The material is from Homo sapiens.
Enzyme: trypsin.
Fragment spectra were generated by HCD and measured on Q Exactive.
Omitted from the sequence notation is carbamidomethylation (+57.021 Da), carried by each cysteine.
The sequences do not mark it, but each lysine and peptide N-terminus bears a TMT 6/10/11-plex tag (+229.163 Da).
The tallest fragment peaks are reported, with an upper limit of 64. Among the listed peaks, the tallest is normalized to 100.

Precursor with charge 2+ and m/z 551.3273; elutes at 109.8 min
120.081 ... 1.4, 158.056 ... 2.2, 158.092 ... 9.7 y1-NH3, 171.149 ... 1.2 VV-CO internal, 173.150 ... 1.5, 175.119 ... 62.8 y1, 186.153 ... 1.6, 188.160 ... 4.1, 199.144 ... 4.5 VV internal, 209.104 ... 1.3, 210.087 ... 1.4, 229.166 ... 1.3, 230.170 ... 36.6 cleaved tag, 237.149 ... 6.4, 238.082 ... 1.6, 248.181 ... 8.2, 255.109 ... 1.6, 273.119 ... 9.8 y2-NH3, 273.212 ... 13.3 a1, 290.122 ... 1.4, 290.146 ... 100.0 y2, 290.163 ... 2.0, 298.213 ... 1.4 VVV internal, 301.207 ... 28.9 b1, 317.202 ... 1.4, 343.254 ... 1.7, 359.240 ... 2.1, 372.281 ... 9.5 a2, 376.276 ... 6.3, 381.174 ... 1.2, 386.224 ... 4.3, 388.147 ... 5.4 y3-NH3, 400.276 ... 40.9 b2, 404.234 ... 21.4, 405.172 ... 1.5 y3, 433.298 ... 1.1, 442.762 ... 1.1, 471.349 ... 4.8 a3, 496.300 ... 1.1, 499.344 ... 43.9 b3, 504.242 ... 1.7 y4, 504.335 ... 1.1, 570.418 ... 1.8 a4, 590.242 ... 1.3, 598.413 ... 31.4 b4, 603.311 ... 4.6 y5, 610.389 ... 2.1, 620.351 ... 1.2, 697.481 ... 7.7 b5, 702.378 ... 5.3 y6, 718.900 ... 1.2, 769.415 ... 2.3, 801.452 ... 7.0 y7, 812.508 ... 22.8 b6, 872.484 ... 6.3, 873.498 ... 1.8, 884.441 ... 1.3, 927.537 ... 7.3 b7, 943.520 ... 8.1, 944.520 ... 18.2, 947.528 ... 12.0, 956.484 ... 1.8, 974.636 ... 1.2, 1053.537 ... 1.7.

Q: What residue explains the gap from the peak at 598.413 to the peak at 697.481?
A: Measured gap 99.068 versus residue mass 99.068: a match to valine (V).

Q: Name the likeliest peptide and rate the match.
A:
1. AVVVVDDR [0.99]

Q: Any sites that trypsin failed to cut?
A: None.

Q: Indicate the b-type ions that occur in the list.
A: b1, b2, b3, b4, b5, b6 and b7.

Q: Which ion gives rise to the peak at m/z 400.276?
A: The signal at m/z 400.276 corresponds to b2, namely the first 2 residues (AV), charge 1+.